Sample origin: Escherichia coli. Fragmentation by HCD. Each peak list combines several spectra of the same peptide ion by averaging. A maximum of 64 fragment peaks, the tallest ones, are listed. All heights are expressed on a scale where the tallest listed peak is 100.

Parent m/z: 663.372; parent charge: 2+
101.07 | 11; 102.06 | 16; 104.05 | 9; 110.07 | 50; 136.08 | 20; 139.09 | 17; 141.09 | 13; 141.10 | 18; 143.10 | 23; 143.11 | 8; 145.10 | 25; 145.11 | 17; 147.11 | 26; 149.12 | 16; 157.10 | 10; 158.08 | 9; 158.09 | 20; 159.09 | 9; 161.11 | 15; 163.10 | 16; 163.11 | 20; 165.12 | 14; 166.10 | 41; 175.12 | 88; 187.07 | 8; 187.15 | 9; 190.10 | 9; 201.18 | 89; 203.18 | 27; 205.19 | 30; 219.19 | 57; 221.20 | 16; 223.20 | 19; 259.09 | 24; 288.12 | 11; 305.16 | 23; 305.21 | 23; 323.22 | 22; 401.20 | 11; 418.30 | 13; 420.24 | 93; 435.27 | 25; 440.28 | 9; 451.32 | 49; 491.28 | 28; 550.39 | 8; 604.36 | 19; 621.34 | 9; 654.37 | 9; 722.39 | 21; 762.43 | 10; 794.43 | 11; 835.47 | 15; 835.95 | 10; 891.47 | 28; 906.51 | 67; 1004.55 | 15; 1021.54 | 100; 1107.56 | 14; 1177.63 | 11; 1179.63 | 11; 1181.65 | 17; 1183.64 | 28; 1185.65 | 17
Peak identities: 102.06 is Imm-E, 158.09 is y1-NH3, 175.12 is y1, 288.12 is TGE internal, 305.16 is y2-NH3, 305.21 is intact tag, 401.20 is LTGE internal, 420.24 is b1, 435.27 is y3, 491.28 is b2, 604.36 is b3, 621.34 is y5, 654.37 is parent-H2O²⁺, 722.39 is y6, 762.43 is b5, 835.47 is y7, 891.47 is b6, 906.51 is y8
Top candidate: [+304.2054]-DALTGELFR
Match confidence: 99%
Mods: an iTRAQ 8-plex tag on the N-terminus
Elemental formula: C52[13C]7H96N15[15N]O18
Bond coverage: 7 of 8
Species: Escherichia coli